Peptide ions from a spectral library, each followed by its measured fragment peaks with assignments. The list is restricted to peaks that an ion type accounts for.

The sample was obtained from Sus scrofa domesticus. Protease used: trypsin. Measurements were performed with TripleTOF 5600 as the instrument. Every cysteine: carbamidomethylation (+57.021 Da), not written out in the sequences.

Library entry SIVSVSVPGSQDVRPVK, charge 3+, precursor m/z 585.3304
<pre>
	129.102 = 3 "y1-H2O"
	159.113 = 4 "int VS-CO"
	173.129 = 22 "a2"
	187.105 = 5 "int VS"
	201.123 = 20 "b2"
	274.140 = 3 "int SVS"
	300.195 = 3 "b3"
	369.215 = 5 "b4-H2O"
	373.207 = 3 "int VSVS"
	468.277 = 4 "b5-H2O"
	499.335 = 3 "y4"
	533.291 = 3 "y10-NH3^2"
	591.337 = 4 "y11^2"
	598.401 = 10 "y5"
	684.389 = 8 "y13^2"
	713.430 = 3 "y6"
	913.491 = 3 "b10"
	928.519 = 2 "y8"
	1065.573 = 2 "y10-NH3"
	1082.595 = 100 "y10"
	1268.693 = 5 "y12"
	1454.791 = 19 "y14"
	1553.863 = 29 "y15"
</pre>
How sure: confident